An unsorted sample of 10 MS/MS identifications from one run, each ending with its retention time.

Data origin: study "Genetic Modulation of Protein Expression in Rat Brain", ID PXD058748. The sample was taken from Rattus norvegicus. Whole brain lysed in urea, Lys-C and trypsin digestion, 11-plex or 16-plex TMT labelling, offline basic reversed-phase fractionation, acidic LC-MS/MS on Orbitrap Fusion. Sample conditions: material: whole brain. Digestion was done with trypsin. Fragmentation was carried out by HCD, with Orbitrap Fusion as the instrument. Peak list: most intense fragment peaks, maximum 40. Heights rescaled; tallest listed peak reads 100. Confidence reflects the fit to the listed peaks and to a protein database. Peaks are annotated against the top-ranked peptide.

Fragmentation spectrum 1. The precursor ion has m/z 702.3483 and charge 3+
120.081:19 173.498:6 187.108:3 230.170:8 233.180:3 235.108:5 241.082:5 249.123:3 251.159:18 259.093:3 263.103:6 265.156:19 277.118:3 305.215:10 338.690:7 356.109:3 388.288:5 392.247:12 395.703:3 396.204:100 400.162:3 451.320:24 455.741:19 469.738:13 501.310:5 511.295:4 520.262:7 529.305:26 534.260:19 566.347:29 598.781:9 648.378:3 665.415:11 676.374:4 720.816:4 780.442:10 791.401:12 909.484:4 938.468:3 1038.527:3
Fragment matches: b4^2 396.204; y2 566.347; b2 529.305; y1 451.320; b2^2 265.156; imm. F 120.081; b6^2 534.260; b5^2 469.738; b1 392.247; b4 791.401; y3 665.415; y4 780.442; intact tag 305.215; b7^2 598.781; b3^2 338.690; internal-FD 263.103; a2 501.310; internal-EE-H2O 241.082; internal-FD-CO 235.108; b3 676.374; b2-H2O 511.295; b9^2 720.816; y5 909.484; internal-FE 277.118; a3 648.378; b5 938.468; internal-EE 259.093; internal-FE-CO 249.123; y6 1038.527; internal-HFD 400.162
Candidate: (tmtpro)-SHFDFEEEDVDK(tmtpro)
Posterior probability: 99%
Not ruled out: none
tR = 50.1 min

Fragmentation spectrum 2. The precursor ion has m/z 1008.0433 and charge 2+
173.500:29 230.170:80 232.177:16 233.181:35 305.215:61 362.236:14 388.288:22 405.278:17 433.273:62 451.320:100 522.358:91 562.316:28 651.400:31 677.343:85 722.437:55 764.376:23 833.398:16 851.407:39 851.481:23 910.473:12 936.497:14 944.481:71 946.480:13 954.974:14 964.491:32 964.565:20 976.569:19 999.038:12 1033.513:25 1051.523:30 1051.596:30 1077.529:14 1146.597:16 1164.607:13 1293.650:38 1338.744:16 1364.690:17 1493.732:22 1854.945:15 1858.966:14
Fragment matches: y1 451.320; y2 522.358; b3 677.343; b1 433.273; intact tag 305.215; y4 722.437; b5 851.407; b9 1293.650; b6 964.491; y3 651.400; y7 1051.596; b7 1051.523; b2 562.316; b7-H2O 1033.513; y5 851.481; b4 764.376; b11 1493.732; y6 964.565; a1 405.278; b10 1364.690; b8-H2O 1146.597; b5-H2O 833.398; y10 1338.744; a6 936.497; b6-H2O 946.480; b8 1164.607; parent-H2O^2 999.038
Candidate: (tmtpro)-QEDSSLSLEAEAK(tmtpro)
Posterior probability: 99%
Not ruled out: none
tR = 47.0 min

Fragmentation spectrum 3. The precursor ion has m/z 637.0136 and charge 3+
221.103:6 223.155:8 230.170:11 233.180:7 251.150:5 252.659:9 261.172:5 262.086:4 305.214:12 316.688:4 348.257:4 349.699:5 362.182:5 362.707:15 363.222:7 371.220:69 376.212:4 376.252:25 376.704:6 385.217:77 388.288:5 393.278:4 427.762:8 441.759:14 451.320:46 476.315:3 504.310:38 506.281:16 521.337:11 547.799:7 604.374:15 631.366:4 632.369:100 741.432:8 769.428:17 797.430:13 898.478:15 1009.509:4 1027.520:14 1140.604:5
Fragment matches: b3 632.369; b4^2 385.217; y1 451.320; b2 504.310; b1 376.252; b4 769.428; b6^2 506.281; y4 898.478; a3 604.374; b5^2 441.759; y5 1027.520; y3 797.430; intact tag 305.214; internal-HI-CO 223.155; a4 741.432; b7-H2O^2 547.799; b4-NH3^2 376.704; y6 1140.604; internal-HI 251.150; a1 348.257; y5-H2O 1009.509; b4-H2O^2 376.212; internal-TC(cam) 262.086; a2 476.315
Candidate: (tmtpro)-AQQHIETC(cam)WK(tmtpro)
Posterior probability: 99%
Not ruled out: none
tR = 37.0 min

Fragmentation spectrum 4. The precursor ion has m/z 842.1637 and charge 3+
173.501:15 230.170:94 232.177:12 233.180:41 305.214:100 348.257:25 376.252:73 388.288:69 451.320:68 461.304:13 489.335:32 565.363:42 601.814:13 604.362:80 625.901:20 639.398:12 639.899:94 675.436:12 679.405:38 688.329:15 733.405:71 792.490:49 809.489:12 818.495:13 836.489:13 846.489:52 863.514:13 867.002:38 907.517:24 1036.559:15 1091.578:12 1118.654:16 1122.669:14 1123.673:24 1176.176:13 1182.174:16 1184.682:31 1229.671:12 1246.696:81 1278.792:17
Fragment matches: intact tag 305.214; b6^2 639.899; y8 1246.696; b3 604.362; b1 376.252; b4 733.405; y1 451.320; b5 846.489; y4 792.490; y2 565.363; b10^2 867.002; y3 679.405; b2 489.335; a1 348.257; y5 907.517; b6 1278.792; y6 1036.559; a5 818.495; parent-NH3^3 836.489; b9^2 809.489; internal-EIK(tmtpro) 675.436; y8-NH3 1229.671
Candidate: (tmtpro)-ALDEIK(tmtpro)PLEDLNNK(tmtpro)
Posterior probability: 99%
Not ruled out: none
tR = 85.6 min

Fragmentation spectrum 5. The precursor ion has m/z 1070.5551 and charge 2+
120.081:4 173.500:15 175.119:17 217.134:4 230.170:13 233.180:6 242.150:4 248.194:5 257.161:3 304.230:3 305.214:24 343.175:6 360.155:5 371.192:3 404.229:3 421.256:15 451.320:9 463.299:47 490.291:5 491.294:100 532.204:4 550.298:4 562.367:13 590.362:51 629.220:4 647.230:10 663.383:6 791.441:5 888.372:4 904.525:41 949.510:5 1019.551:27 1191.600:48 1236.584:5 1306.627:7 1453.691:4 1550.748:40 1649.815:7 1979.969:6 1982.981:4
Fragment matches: b1 491.294; b2 590.362; y10 1191.600; a1 463.299; y7 904.525; y13 1550.748; y8 1019.551; intact tag 305.214; y1 175.119; y3 421.256; a2 562.367; internal-PFDGDD 647.230; y11 1306.627; y14 1649.815; y5 663.383; b5 949.510; internal-PFD 360.155; b8 1236.584; y6 791.441; internal-PFDGD 532.204; y4 550.298; imm. F 120.081; internal-IQ 242.150; y12 1453.691; y3-NH3 404.229; y2-NH3 257.161; internal-QLE 371.192
Candidate: (tmtpro)-WVPFDGDDIQLEFVR
Posterior probability: 99%
Not ruled out: none
tR = 95.9 min

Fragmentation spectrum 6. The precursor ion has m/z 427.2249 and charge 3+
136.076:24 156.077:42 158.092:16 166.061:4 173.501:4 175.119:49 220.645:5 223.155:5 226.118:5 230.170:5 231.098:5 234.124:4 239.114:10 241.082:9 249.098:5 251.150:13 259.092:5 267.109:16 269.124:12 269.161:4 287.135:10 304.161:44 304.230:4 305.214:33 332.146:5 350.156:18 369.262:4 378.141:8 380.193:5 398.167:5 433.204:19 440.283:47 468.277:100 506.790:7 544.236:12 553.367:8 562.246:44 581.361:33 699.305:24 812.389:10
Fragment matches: b1 468.277; y1 175.119; a1 440.283; y4 562.246; y2 304.161; intact tag 305.214; b2 581.361; imm. Y 136.076; y5 699.305; y3 433.204; y5^2 350.156; y1-NH3 158.092; internal-HE 267.109; internal-LH 251.150; y4-H2O 544.236; y6 812.389; y2-NH3 287.135; internal-HE-CO 239.114; internal-EE-H2O 241.082; a2 553.367; internal-EE 259.092; internal-EE-CO 231.098; internal-LH-CO 223.155; internal-HE-H2O 249.098; internal-LHE 380.193
Candidate: (tmtpro)-YLHEEER
Posterior probability: 99%
Not ruled out: none
tR = 16.7 min

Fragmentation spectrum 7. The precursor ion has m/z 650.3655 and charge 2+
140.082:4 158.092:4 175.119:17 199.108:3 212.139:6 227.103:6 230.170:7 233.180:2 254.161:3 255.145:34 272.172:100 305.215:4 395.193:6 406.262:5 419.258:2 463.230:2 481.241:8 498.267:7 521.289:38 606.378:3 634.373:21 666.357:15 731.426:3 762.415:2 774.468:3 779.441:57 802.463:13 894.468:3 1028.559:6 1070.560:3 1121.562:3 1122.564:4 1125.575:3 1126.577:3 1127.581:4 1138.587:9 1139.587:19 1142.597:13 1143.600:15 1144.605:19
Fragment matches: y2 272.172; y7 779.441; b2 521.289; y2-NH3 255.145; b3 634.373; y1 175.119; y6 666.357; b5 802.463; y4-NH3 481.241; y4 498.267; b7 1028.559; internal-PE 227.103; internal-PAPE 395.193; b1 406.262; y1-NH3 158.092; intact tag 305.215; a5 774.468; y2-H2O 254.161; b4 731.426; a3 606.378; y8 894.468; internal-PE-CO 199.108; y7-NH3 762.415
Candidate: (tmtpro)-TDLPAPEPR
Posterior probability: 99%
Not ruled out: none
tR = 28.4 min

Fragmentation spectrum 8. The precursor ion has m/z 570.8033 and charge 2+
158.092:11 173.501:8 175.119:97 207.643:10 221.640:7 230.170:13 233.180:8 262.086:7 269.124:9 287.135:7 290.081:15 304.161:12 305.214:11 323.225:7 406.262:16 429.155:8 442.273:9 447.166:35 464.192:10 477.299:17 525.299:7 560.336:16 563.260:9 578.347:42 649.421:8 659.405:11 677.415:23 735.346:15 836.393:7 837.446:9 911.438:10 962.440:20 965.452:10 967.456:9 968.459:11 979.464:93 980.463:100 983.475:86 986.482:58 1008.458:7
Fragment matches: y1 175.119; b3 578.347; y3-NH3 447.166; b4 677.415; b2 477.299; b3-H2O 560.336; b1 406.262; y6 735.346; y2 304.161; y1-NH3 158.092; b4-H2O 659.405; intact tag 305.214; y3 464.192; y4 563.260; b5 837.446; a4 649.421; y2-NH3 287.135
Candidate: (tmtpro)-TATVC(cam)ER
Posterior probability: 99%
Not ruled out: none
tR = 13.5 min

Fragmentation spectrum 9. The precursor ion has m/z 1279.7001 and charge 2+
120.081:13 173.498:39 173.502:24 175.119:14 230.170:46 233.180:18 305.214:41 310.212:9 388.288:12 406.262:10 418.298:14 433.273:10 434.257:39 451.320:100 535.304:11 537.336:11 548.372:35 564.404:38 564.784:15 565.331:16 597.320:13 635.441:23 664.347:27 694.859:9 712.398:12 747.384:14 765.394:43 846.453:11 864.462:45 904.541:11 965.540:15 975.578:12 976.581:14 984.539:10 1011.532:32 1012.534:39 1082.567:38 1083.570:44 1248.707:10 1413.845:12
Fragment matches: y1 451.320; b5 864.462; b7 isotope 1083.570; b4 765.394; intact tag 305.214; b1 434.257; b6 isotope 1012.534; b7 1082.567; y2 564.404; b6 1011.532; b3 664.347; y3 635.441; y7-CH4SO isotope 976.581; b4-H2O 747.384; imm. F 120.081; y7-CH4SO 975.578; y6-CH4SO 904.541; b2 535.304; b5-H2O 846.453; a1 406.262; internal-PVI 310.212
Candidate: (tmtpro)-ETETVFAPVIQAGM(ox)EALK(tmtpro)
Posterior probability: 99%
Not ruled out: none
tR = 94.4 min

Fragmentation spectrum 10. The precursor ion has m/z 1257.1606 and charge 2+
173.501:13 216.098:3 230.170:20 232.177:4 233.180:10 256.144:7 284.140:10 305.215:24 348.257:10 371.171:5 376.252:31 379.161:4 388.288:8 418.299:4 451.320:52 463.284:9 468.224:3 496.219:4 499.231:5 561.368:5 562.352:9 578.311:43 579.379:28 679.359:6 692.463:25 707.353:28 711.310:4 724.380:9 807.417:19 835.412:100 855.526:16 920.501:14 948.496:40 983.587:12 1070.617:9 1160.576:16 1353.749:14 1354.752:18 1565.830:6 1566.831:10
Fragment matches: b5 835.412; y1 451.320; b3 578.311; b6 948.496; b1 376.252; y2 579.379; b4 707.353; y3 692.463; intact tag 305.215; a5 807.417; y8 isotope 1354.752; y4 855.526; b8 1160.576; y8 1353.749; a6 920.501; y5 983.587; a1 348.257; internal-PW 284.140; y10 isotope 1566.831; y2-NH3 562.352; y6 1070.617; b2 463.284; internal-PW-CO 256.144; y10 1565.830; a4 679.359; internal-PWSQ 499.231; internal-PWS 371.171; y2-H2O 561.368; internal-PDPW 496.219; internal-SQY 379.161; internal-PDPWSQ 711.310; internal-SQ 216.098
Candidate: (tmtpro)-ASDEQIPDPWSQYLQK(tmtpro)
Posterior probability: 99%
Not ruled out: none
tR = 91.1 min